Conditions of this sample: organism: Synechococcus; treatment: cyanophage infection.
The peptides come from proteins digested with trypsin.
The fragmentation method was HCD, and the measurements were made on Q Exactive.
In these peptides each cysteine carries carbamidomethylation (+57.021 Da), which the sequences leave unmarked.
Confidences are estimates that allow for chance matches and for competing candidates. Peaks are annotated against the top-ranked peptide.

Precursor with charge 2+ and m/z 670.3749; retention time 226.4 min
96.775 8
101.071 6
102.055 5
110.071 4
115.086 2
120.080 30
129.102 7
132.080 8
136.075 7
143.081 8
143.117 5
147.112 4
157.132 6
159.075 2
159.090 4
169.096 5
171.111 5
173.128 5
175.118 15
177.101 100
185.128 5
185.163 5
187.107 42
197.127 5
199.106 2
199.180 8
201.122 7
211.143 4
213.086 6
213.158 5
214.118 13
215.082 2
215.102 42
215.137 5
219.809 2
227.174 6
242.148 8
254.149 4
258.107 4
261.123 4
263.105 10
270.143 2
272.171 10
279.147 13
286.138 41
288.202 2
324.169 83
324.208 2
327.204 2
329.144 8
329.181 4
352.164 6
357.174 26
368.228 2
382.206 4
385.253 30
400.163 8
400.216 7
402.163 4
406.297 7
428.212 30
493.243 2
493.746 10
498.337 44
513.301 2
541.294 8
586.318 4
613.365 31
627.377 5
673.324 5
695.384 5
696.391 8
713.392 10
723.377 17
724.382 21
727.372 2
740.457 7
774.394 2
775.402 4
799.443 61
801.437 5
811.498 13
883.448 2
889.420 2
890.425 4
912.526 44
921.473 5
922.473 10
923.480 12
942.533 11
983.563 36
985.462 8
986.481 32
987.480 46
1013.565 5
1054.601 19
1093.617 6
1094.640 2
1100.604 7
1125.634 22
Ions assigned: 175.118: y1, 288.202: y2, 385.253: y3, 498.337: y4, 613.365: y5, 799.443: y6, 912.526: y7, 983.563: y8, 1054.601: y9, 1125.634: y10, 215.102: b2, 286.138: b3, 357.174: b4, 428.212: b5, 541.294: b6, 727.372: b7, 368.228: y3-NH3, 187.107: a2, 329.181: a4, 400.216: a5, 513.301: a6, 214.118: internal-AAA, 242.148: internal-VAA, 159.090: W immonium
Best match: DVAAALWDLPLR - 0.99
Modifications: none | Elemental formula: C62H98N16O17 | Calculated mass: 1338.7296 Da | Share of listed intensity explained: 43% | Bonds covered: 10 of 11 | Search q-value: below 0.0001 | Observed mass: 1338.735 Da | Residues the ladder does not order: D1-V2